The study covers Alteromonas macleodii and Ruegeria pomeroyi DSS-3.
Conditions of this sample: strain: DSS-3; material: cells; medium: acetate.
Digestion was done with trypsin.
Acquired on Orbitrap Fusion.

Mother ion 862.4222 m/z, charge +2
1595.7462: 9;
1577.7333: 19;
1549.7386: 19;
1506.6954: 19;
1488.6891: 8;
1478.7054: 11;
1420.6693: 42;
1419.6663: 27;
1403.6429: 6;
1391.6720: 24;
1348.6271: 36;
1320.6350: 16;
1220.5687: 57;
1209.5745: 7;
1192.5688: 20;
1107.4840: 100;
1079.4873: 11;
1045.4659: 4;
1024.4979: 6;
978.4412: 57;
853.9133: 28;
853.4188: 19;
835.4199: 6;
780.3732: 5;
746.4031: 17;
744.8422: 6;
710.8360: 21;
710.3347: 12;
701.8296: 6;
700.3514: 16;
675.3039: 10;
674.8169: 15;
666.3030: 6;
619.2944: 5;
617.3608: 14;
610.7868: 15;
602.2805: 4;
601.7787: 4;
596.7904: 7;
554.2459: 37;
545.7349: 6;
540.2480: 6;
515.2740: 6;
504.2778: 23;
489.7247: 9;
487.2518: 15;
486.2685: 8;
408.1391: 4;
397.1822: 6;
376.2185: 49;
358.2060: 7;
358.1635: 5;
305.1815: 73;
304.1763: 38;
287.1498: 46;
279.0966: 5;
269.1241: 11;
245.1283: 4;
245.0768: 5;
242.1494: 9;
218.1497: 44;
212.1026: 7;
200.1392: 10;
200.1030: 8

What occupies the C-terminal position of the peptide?
K = lysine.

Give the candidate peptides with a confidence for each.
FRPNGQYDEIQASAK - 99%

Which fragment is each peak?
200.1030 int QA | 200.1392 y2-18 | 212.1026 int PN | 218.1497 y2 | 242.1494 int IQ | 245.0768 int DE | 269.1241 int PNG | 279.0966 int YD | 287.1498 b2-17 | 304.1763 b2 | 305.1815 y3 | 358.1635 int DEI | 358.2060 y4-18 | 376.2185 y4 | 397.1822 int PNGQ | 408.1391 int YDE | 486.2685 y5-18 | 487.2518 y5-17 | 489.7247 b8^2 | 504.2778 y5 | 515.2740 b4 | 545.7349 b9-17^2 | 554.2459 b9^2 | 601.7787 b10-18^2 | 602.2805 b10-17^2 | 610.7868 b10^2 | 617.3608 y6 | 666.3030 b11-17^2 | 674.8169 b11^2 | 700.3514 b6 | 710.3347 b12^2 | 710.8360 y13^2 | 744.8422 b13-18^2 | 746.4031 y7 | 853.4188 prec-18^2 | 853.9133 prec-17^2 | 978.4412 b8 | 1024.4979 y9 | 1079.4873 a9 | 1107.4840 b9 | 1192.5688 a10 | 1209.5745 y11 | 1220.5687 b10 | 1320.6350 a11 | 1348.6271 b11 | 1391.6720 a12 | 1403.6429 y13-17 | 1419.6663 b12 | 1420.6693 y13 | 1478.7054 a13 | 1488.6891 b13-18 | 1506.6954 b13 | 1549.7386 a14 | 1577.7333 b14

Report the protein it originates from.
NADH ubiquinone oxidoreductase, putative (SPO3772, Q5LLZ2, Ruegeria pomeroyi), residues 309 to 323.

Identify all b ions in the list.
b2, b4, b6, b8, b9, b10, b11, b12, b13 and b14.

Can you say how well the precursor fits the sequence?
We calculate m/z 862.4236, so the error is -1.6 ppm.